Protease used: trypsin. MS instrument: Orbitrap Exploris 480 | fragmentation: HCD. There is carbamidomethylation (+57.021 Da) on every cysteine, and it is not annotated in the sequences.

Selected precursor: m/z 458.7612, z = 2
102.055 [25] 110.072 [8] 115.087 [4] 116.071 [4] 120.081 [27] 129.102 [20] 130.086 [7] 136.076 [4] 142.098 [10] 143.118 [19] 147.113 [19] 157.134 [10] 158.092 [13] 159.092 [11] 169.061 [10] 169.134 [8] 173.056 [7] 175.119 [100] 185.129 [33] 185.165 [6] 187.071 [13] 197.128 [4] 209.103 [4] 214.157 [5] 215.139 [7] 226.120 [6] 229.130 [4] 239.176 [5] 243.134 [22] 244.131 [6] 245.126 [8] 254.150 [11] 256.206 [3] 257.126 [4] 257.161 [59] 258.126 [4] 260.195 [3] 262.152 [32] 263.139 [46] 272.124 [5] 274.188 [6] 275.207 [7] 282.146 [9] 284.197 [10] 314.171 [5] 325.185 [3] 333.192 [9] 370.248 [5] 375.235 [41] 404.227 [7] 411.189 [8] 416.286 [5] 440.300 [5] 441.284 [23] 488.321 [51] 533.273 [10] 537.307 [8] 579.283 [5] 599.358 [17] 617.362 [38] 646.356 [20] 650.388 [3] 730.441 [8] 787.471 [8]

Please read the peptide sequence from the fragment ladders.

The 2+ precursor at m/z 458.7612 corresponds to a neutral mass of 915.508 Da.

In the y series, reading runs from the C-terminus and begins at water plus a proton (19.018):
y1 175.119: +156.101 = R
y2 262.152: +87.033 = S
y3 375.235: +113.083 = L/I
y4 488.321: +113.086 = L/I
y5 617.362: +129.041 = E
y6 730.441: +113.079 = L/I
y7 787.471: +57.030 = G
Last y ion to MH+: 129.04 = E

Answer: the peptide is EGLELISR, with calculated mass 915.503 Da. The steps do not tell L from I, so the letters chosen there are not shown by the ladders.

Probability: 99%
Peak annotations:
y1: 175.119
y4: 488.321
y3: 375.235
y5: 617.362
y2: 262.152
a1: 102.055
internal LE: 243.134
y5-H2O: 599.358
y1-NH3: 158.092
b2: 187.071
b2-H2O: 169.061
b3-H2O: 282.146
y7: 787.471
y2-NH3: 245.126
b4-H2O: 411.189
y6: 730.441
internal LE-CO: 215.139
Likely interfering peptide: DGVIEAWK (2+, m/z 459.24): y1 147.113, b2 173.056, b3 272.124, y2 333.192, y3 404.227, y4 533.273, y5 646.356